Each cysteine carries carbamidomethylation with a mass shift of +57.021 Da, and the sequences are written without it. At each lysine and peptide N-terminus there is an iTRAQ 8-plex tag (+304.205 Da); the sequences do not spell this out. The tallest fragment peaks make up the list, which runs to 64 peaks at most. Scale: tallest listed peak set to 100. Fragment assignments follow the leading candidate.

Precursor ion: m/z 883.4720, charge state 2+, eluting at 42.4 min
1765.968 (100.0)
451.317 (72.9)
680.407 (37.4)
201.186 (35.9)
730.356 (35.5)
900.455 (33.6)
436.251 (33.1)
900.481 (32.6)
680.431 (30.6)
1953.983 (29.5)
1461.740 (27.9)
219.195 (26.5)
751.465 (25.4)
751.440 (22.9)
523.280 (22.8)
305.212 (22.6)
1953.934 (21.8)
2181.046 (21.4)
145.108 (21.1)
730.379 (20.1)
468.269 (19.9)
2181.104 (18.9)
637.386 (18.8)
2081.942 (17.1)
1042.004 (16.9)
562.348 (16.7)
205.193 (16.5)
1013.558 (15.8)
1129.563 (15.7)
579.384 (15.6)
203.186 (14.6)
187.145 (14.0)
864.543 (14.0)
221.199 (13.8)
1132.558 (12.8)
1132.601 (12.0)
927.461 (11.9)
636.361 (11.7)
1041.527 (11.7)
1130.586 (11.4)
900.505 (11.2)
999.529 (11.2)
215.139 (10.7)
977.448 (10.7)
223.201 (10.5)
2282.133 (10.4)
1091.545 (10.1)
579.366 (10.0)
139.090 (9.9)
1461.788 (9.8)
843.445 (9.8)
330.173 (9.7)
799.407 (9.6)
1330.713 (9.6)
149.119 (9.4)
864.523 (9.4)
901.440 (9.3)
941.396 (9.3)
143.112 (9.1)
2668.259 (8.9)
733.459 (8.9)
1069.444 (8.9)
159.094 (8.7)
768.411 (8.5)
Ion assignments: immonium W = 159.094 | cleaved tag = 305.212 | b1 = 436.251 | y1 = 451.317 | b2 = 523.280 | b3 = 636.361 | y2 = 637.386 | b7 = 1129.563 | y6 = 1130.586 | y8 = 1330.713
Proposed sequence: MSIYQAMWK
Match confidence: confident, 99%
Runners-up: nothing close
Modifications: only the fixed ones; Elemental formula: C67[13C]14H128N18[15N]2O19S2; Calculated monoisotopic mass: 1764.9516 Da; Bond coverage: 5 of 8; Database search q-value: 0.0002; Protein's organism: Felis catus

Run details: Biological source: Felis catus. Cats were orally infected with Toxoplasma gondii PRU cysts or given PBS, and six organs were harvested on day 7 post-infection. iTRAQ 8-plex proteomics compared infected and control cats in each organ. Conditions of this sample: time: 7 days post-infection. Digestion: trypsin. Note that the instrument was TripleTOF 5600.